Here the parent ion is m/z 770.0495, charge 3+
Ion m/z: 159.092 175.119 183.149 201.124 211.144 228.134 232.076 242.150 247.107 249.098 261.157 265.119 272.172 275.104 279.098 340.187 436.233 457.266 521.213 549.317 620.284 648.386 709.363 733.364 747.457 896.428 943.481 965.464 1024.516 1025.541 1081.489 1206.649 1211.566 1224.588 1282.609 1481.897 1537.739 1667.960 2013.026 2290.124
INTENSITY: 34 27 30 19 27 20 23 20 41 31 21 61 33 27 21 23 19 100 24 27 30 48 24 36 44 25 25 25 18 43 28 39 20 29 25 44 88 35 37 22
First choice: QHLC[Carbamidomethyl]GPHLVE[Carbamidomethyl]ALYLVC[Carbamidomethyl]GER [0.30]; alternatively QHLC[Carbamidomethyl]GPH[Carbamidomethyl]LVEALYLVC[Carbamidomethyl]GER [0.10]
The fragments leave the site open.
Observed mass: 2307.127 Da
Fragment ions, taking the likeliest candidate:
| m/z | ion |
|---|---|
| 175.119 | y1 |
| 521.213 | y4 |
| 620.284 | y5 |
| 733.364 | y6 |
| 896.428 | y7 |
| 965.464 | y16(2+) |
| 249.098 | b2-NH3 |
| 1024.516 | b9-H2O |
| 1211.566 | b10-NH3 |
| 1282.609 | b11-NH3 |

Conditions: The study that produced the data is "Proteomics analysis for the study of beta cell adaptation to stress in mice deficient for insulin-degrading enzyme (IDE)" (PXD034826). Sample origin: Mus musculus. The peptides result from digestion with trypsin. Instrument of acquisition: timsTOF. Charge deconvolution was applied to those fragments whose charge was readable.